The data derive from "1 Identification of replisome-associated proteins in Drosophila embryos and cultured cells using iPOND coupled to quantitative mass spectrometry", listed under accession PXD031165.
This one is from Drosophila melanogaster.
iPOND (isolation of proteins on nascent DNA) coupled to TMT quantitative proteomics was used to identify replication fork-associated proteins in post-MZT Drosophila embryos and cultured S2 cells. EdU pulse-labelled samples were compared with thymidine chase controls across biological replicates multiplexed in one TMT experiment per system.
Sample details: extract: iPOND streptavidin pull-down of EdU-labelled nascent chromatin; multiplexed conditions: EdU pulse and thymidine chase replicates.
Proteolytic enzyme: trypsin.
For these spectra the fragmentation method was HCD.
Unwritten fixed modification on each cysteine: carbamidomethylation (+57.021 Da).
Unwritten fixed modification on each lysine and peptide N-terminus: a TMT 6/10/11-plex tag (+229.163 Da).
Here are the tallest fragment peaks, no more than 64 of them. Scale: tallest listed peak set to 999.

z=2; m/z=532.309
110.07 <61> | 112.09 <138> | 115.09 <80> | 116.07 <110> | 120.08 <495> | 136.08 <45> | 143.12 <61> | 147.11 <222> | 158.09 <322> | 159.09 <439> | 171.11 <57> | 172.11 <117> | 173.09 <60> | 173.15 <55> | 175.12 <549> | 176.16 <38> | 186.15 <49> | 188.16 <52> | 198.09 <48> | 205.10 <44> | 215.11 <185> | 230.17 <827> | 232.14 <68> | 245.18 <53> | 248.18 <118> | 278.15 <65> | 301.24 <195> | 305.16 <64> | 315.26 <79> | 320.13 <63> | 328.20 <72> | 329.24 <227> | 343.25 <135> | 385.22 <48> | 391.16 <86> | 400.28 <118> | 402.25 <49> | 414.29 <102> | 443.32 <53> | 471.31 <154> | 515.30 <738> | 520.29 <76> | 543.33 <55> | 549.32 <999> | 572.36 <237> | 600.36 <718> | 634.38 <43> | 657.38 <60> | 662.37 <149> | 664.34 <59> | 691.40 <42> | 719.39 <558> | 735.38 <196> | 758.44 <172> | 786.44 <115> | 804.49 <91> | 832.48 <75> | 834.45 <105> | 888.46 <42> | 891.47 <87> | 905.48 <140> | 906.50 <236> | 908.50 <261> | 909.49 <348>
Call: VADFGLGR [99%]
PTMs: only the fixed ones; Chemical formula: C45[13C]4H79N12[15N]O13; Share of listed intensity explained: 57%; Cleavages seen: 7 of 7; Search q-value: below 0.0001; Species: Drosophila melanogaster; Precursor neutral mass: 1062.603 Da; Residues whose order the peaks leave open: none
Peaks accounted for:
110.07 <61> n/a | 112.09 <138> imm(R-NH3) | 115.09 <80> n/a | 116.07 <110> n/a | 120.08 <495> imm(F) | 136.08 <45> n/a | 143.12 <61> GL-CO internal | 147.11 <222> n/a | 158.09 <322> y1-NH3+ | 159.09 <439> n/a | 171.11 <57> GL internal | 172.11 <117> n/a | 173.09 <60> n/a | 173.15 <55> n/a | 175.12 <549> y1+ | 176.16 <38> n/a | 186.15 <49> n/a | 188.16 <52> n/a | 198.09 <48> n/a | 205.10 <44> FG internal | 215.11 <185> y2-NH3+ | 230.17 <827> whole tag | 232.14 <68> y2+ | 245.18 <53> n/a | 248.18 <118> n/a | 278.15 <65> n/a | 301.24 <195> a1+ | 305.16 <64> n/a | 315.26 <79> n/a | 320.13 <63> DFG internal | 328.20 <72> y3-NH3+ | 329.24 <227> b1+ | 343.25 <135> n/a | 385.22 <48> y4-NH3+ | 391.16 <86> ADFG internal | 400.28 <118> b2+ | 402.25 <49> y4+ | 414.29 <102> n/a | 443.32 <53> n/a | 471.31 <154> n/a | 515.30 <738> b3+ | 520.29 <76> n/a | 543.33 <55> n/a | 549.32 <999> y5+ | 572.36 <237> n/a | 600.36 <718> n/a | 634.38 <43> a4+ | 657.38 <60> n/a | 662.37 <149> b4+ | 664.34 <59> y6+ | 691.40 <42> a5+ | 719.39 <558> b5+ | 735.38 <196> y7+ | 758.44 <172> n/a | 786.44 <115> n/a | 804.49 <91> a6+ | 832.48 <75> b6+ | 834.45 <105> n/a | 888.46 <42> n/a | 891.47 <87> n/a | 905.48 <140> n/a | 906.50 <236> n/a | 908.50 <261> n/a | 909.49 <348> n/a